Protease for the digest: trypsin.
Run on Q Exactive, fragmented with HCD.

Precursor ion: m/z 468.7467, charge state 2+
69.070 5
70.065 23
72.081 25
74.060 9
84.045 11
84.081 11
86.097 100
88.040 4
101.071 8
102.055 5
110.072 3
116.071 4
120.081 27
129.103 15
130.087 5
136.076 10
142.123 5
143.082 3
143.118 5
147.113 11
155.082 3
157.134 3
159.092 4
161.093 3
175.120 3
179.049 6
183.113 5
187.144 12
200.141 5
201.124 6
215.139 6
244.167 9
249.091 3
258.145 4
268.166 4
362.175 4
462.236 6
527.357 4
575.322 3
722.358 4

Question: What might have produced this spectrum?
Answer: ITM[Oxidation]IWEK
Confidence in the match: high, 99%

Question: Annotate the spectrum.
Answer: T immonium (74.06) | E-H2O immonium (84.05) | K-NH3 immonium (84.08) | L/I immonium (86.10) | E immonium (102.06) | y1-H2O (129.10) | y1-NH3 (130.09) | y1 (147.11) | W immonium (159.09) | a2 (187.14) | b2 (215.14) | TM[Oxidation] internal (249.09) | y2-H2O (258.15) | b3 (362.18) | y3 (462.24) | y4 (575.32) | y5 (722.36)

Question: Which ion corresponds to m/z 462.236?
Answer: mz=462.236; ion=y3; description=the last 3 residues (WEK), charge 1+